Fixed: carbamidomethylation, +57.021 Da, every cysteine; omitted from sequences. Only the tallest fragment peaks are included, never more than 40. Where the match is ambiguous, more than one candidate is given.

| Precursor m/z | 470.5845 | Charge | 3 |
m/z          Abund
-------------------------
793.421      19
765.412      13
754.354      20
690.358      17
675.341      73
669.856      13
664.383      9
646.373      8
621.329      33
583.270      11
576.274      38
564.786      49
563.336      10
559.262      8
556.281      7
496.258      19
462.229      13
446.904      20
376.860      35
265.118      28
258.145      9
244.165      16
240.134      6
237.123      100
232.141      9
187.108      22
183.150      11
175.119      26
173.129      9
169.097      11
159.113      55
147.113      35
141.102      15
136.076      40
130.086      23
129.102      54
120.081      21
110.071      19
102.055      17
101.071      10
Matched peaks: y1 +R 175.119, y8²⁺ 496.258, y9²⁺ +H 564.786, y9³⁺ 376.860, y10²⁺ +L 621.329, y11²⁺ +P 669.856, y11³⁺ 446.904, b2 +AP 169.097, a2 141.102, imm(Q) 101.071, imm(H) 110.071, imm(F) 120.081
Candidate peptides:
1. APLHQQAAFRDR	fairly high, 90%
Elemental formula: C61H96N22O17; Calculated mass: 1408.7324 Da; Error: -0.5 ppm; Cleavages seen: 5 of 11; Protein: Amino acid transporter heavy chain SLC3A1 (Slc3a1, Q91WV7); Location: 654-665; Species: Mus musculus; Precursor neutral mass: 1408.732 Da; Order taken from the database: Q5-D11

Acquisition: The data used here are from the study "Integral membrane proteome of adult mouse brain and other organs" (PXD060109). Source organism: Mus musculus. The sample: genotype: wild type; material: kidney; extract: integral membrane fraction (carbonate-extracted); time: adult. The peptides come from proteins digested with trypsin.